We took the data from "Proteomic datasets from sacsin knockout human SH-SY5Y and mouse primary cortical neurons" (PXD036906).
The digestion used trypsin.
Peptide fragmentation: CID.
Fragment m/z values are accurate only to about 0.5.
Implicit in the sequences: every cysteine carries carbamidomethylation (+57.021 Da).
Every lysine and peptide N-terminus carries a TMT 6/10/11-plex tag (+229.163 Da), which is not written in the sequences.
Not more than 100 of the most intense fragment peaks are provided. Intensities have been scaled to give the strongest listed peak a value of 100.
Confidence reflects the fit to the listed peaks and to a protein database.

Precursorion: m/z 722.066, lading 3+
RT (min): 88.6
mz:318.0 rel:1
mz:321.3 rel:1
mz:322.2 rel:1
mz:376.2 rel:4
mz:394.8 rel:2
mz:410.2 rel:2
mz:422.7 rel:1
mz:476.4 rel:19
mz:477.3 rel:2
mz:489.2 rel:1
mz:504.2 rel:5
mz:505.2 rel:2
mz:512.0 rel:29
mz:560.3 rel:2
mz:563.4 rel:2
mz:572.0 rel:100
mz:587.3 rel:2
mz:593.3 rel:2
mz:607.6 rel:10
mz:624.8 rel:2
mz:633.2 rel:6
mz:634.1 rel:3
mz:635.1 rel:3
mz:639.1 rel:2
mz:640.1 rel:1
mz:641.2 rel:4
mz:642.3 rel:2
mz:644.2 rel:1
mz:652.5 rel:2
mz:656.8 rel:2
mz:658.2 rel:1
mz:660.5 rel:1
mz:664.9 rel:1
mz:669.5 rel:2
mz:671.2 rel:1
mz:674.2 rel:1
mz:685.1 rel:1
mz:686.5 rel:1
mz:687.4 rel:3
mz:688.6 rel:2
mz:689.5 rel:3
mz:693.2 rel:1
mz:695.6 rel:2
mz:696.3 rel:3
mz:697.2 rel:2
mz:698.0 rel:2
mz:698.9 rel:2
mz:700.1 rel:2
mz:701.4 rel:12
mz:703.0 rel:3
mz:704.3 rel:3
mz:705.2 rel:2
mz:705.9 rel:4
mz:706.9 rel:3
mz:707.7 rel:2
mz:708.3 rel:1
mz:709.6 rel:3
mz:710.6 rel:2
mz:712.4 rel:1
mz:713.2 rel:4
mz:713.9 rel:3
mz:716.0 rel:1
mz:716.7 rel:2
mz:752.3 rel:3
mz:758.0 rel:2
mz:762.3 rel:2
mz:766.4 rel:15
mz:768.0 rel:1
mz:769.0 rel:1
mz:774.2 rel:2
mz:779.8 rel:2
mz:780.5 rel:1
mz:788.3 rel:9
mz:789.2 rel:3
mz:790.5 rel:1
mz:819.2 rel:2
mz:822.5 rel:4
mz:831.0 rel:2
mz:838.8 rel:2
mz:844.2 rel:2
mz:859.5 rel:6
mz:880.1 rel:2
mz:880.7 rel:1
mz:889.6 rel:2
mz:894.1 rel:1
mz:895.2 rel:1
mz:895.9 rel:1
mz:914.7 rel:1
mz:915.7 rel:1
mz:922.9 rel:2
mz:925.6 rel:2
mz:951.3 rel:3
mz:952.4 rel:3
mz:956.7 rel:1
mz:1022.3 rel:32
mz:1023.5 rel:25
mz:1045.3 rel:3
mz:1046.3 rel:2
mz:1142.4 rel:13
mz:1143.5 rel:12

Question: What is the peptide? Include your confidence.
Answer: GQLIFYAPPEWEQK, probability 0.99

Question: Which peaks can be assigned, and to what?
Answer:
376.2,y1
476.4,b6++
504.2,y2
505.2,y2 13C
512.0,b7++
560.3,b8++
572.0,y7++
607.6,y8++
633.2,y3
634.1,y3 13C
641.2,b4
642.3,b4 13C
766.4,b11++
788.3,b5
789.2,b5 13C
951.3,b6
952.4,b6 13C
1022.3,b7
1023.5,b7 13C
1045.3,y6
1046.3,y6 13C
1142.4,y7
1143.5,y7 13C

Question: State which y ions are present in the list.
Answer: y1, y2, y3, y6, y7 and y8.

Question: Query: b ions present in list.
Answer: b4, b5, b6, b7, b8 and b11.

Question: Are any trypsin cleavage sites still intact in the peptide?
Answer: No.

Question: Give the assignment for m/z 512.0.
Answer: m/z 512.0 is due to b7++, that is, the first 7 residues (GQLIFYA), charge 2+.